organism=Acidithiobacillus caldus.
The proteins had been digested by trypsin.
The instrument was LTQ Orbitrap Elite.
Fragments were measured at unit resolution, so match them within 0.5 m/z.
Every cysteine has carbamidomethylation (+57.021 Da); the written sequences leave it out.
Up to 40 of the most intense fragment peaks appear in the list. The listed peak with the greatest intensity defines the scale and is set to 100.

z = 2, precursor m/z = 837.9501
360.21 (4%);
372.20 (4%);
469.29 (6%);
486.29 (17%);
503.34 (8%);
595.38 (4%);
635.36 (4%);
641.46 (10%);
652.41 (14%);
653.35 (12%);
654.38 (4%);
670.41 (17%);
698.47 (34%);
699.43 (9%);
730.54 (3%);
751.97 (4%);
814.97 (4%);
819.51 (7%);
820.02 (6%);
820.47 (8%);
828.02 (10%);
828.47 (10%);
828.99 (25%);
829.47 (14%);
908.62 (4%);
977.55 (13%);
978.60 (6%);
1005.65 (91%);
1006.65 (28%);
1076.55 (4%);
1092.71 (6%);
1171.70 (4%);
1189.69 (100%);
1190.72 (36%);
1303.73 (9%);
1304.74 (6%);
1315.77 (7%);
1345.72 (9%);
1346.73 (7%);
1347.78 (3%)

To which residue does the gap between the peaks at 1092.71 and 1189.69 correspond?
Subtraction gives 96.98, which matches the residue mass of proline (P) (97.05).

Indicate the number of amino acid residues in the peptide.
Residues: 17.

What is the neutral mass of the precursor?
The calculation (m/z − 1.00728) × 2 returns 1673.886 Da.

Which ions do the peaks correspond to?
y3 +GQR = 360.21; y6 +PAL = 641.46; y7 +G = 698.47; y9 +PI = 908.62; y10 +P = 1005.65; y10 2+ = 503.34; y11 +S = 1092.71; y12 +P = 1189.69; y12 2+ = 595.38; y13 +N = 1303.73; y15 2+ +QA = 751.97; b4 = 372.20; b5 +N = 486.29; b7 +PS = 670.41; b10 +PPI = 977.55; b14 = 1315.77; y12-H2O = 1171.70; b5-NH3 = 469.29; b7-H2O = 652.41; p-H2O 2+ = 828.99; y7 M+1 = 699.43; b10 M+1 = 978.60; y10 M+1 = 1006.65; y12 M+1 = 1190.72; y13 M+1 = 1304.74

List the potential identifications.
- ATQANPSPPIGPALGQR (99%)

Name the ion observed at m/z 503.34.
m/z 503.34 is due to y10 2+, that is, the last 10 residues (PPIGPALGQR), charge 2+.

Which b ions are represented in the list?
b4, b5, b7, b10 and b14.